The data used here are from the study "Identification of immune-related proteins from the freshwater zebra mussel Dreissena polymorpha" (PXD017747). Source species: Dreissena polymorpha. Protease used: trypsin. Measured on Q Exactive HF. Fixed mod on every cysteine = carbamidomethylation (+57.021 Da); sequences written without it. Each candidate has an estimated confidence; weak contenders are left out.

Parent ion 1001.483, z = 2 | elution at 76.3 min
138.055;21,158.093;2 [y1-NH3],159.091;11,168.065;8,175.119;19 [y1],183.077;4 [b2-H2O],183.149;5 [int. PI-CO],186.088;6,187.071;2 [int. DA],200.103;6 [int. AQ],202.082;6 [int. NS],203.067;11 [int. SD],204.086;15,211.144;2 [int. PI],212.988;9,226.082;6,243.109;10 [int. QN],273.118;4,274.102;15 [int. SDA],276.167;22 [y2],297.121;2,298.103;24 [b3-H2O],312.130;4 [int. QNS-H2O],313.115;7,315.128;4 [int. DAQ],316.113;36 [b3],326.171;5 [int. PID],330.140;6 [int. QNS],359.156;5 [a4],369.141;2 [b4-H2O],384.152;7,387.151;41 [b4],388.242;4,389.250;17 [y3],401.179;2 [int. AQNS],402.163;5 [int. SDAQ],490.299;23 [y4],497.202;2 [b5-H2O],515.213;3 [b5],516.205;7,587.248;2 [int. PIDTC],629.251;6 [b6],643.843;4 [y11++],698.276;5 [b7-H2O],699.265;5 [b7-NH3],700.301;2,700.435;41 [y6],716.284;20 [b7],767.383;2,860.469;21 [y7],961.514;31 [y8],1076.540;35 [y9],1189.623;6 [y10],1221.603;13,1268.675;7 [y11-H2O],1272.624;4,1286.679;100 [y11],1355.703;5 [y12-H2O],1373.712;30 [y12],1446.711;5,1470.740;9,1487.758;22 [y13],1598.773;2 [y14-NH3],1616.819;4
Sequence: [+42.0106]-ASDAQNSPIDTCPITLTR
ID confidence: confident, 99%
Chemical formula: C82H136N24O32S | Share of listed intensity explained: 81% | Bond coverage: 14 of 17 | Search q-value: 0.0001 | Neutral mass: 2000.951 Da